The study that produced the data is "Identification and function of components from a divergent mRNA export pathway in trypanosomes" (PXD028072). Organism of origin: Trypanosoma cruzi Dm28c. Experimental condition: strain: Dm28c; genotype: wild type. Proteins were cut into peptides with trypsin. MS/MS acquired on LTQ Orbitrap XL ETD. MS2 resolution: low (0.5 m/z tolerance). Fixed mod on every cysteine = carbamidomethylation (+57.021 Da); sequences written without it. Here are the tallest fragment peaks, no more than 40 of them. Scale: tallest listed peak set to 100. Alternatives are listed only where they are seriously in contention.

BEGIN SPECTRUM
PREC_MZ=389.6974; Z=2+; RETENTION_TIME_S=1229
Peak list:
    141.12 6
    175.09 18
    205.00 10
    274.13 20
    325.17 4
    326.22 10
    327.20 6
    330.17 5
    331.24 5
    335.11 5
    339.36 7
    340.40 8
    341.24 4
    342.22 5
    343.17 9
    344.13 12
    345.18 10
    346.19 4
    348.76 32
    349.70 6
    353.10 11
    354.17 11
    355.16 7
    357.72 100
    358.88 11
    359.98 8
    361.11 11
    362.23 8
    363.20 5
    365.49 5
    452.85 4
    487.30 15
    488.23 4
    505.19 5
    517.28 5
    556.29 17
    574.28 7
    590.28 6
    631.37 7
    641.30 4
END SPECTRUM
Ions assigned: 175.09: y1, 274.13: y2, 487.30: y4, 574.28: y5, 631.37: y6, 205.00: b2, 505.19: b5, 556.29: y5-H2O
Likeliest peptide: M(+15.99)GSNVVR - confident, 99%
Precursor mass error: -0.1 ppm
Share of listed intensity explained: 23%
Observed mass: 777.380 Da